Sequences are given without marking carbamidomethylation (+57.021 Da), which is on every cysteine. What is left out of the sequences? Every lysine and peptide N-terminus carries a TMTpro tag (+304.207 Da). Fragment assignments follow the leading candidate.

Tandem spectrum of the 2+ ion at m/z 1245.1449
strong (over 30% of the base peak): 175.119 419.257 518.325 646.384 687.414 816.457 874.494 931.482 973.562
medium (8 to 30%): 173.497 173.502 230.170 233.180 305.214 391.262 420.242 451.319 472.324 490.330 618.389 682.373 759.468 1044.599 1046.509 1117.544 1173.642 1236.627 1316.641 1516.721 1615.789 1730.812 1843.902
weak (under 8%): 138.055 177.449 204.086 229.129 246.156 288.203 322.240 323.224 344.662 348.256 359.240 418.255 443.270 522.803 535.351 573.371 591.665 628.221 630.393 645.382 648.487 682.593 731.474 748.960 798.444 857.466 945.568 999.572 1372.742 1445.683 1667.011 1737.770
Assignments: 175.119 [y1 +R]; 246.156 [y2 +A]; 359.240 [y3 +I]; 472.324 [y4 +L]; 573.371 [y5 +T]; 630.393 [y6 +G]; 687.414 [y7 +G]; 816.457 [y8 +E]; 931.482 [y9 +D]; 1046.509 [y10 +D]; 1117.544 [y11 +A]; 1316.641 [y13 +AQ]; 1445.683 [y14 +E]; 1516.721 [y15 +A]; 1615.789 [y16 +V]; 1730.812 [y17 +D]; 1843.902 [y18 +L]; 419.257 [b1 +N]; 518.325 [b2 +V]; 646.384 [b3 +Q]; 759.468 [b4 +L]; 874.494 [b5 +D]; 973.562 [b6 +V]; 1044.599 [b7 +A]; 1173.642 [b8 +E]; 1372.742 [b10 +AQ]; 229.129 [y2-NH3]; 798.444 [y8-H2O]; 857.466 [b5-NH3]; 391.262 [a1]; 490.330 [a2]; 618.389 [a3]; 731.474 [a4]; 945.568 [a6]; 1236.627 [parent-NH3^2]; 305.214 [whole tag]
Peptide matches:
1. NVQLDVAEAQADDEGGTLIAR, 0.99
PTMs: only the fixed ones | Cleavages seen: 19 of 20 | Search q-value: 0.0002 | Order not fixed by the main ion series: A9-Q10

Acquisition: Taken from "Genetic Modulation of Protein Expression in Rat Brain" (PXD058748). Species of origin: Rattus norvegicus. Experimental condition: material: whole brain. Digestion was done with trypsin. Instrument: Orbitrap Fusion; fragmentation: HCD.